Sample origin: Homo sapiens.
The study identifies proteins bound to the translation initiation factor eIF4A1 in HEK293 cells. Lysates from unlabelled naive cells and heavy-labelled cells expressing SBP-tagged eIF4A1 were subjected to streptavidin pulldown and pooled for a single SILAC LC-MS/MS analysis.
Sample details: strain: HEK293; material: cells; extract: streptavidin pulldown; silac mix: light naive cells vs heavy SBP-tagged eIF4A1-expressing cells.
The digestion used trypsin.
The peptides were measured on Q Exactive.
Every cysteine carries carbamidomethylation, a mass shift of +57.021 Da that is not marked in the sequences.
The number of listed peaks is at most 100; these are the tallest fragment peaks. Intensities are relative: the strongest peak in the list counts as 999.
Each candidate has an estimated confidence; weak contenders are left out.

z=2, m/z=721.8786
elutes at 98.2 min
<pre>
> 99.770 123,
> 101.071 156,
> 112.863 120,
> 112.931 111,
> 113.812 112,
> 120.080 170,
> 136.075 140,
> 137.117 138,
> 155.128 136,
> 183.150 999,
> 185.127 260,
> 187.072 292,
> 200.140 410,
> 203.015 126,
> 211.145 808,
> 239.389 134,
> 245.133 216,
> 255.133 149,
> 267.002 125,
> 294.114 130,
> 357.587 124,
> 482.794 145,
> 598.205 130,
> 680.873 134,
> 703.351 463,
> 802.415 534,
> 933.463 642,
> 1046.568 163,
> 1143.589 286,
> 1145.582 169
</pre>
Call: EGLPLMVFANWR[Label:13C(6)15N(4)] (near certain, 99%)
Modified residues: a heavy SILAC label on R12 | Calculated monoisotopic mass: 1441.7416 Da | Bonds covered: 7 of 11 | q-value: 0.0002 | Protein: Acetyl-CoA carboxylase 1 (ACACA, Q13085) | Position in protein: 2036-2047 | Organism: Homo sapiens | Observed mass: 1441.743 Da
Annotated peaks:
- y(1), 185.127
- y(5), 703.351
- y(6), 802.415
- y(7), 933.463
- y(8), 1046.568
- y(9), 1143.589
- b(2), 187.072
- imm(F), 120.080